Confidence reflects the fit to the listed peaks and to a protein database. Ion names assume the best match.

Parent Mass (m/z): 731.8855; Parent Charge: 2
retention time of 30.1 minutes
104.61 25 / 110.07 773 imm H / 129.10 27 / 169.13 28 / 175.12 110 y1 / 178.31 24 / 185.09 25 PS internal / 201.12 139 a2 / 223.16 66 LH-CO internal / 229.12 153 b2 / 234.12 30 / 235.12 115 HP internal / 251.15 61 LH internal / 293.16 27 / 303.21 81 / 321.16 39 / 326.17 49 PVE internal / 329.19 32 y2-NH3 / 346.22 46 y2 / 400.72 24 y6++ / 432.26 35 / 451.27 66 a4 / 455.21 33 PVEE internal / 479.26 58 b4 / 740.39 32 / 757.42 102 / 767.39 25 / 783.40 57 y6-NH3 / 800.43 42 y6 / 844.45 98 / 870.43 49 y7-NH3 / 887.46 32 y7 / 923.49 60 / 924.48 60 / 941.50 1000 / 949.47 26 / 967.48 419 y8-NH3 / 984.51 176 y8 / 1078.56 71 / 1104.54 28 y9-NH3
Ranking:
- DLLHPSPVEEK(carb)R	50%

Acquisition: The sample under study is from Scylla paramamosain. Protease for the digest: trypsin. MS instrument: Orbitrap Fusion Lumos | fragmentation: HCD.